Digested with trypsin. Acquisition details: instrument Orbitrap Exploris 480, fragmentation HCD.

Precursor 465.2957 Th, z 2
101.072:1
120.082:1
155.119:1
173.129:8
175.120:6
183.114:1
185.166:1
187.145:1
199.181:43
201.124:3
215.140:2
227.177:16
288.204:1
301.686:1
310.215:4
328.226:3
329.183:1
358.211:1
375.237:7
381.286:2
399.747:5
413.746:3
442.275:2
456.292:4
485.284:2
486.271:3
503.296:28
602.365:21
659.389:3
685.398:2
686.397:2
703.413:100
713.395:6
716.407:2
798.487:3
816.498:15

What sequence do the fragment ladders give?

The precursor appears at m/z 465.2957 with charge 2+; its neutral mass is 928.577 Da.

Stepping through the y ions from the C-terminus, beginning from water plus a proton (19.018):
y1 175.120: +156.102 = R
y2 288.204: +113.084 = L/I
y3 375.237: +87.033 = S
y4 503.296: +128.059 = Q
y5 602.365: +99.069 = V
y6 703.413: +101.048 = T
y7 816.498: +113.085 = L/I
Whole peptide (MH+) minus the last y ion: 113.09 = L/I

From the N-terminus, the b series, with one proton (1.007) as its origin:
b2 227.177: +226.170 = tentatively L/I + L/I
b3 328.226: +101.049 = T

The matching peptide is LLTVQSLR; 928.571 Da is its calculated mass. The masses do not tell L from I, so that choice is not read from the ladders.

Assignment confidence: 99%
Labelled peaks:
101.072 Imm-Q
173.129 internal-TV-CO
175.120 y1
183.114 internal-TV-H2O
187.145 internal-LT-CO
199.181 a2
201.124 internal-TV
215.140 internal-LT
227.177 b2
288.204 y2
301.686 y5++
310.215 b3-H2O
328.226 b3
329.183 internal-TVQ
358.211 y3-NH3
375.237 y3
399.747 y7-H2O++
456.292 prec-H2O++
485.284 y4-H2O
486.271 y4-NH3
503.296 y4
602.365 y5
685.398 y6-H2O
703.413 y6
798.487 y7-H2O
816.498 y7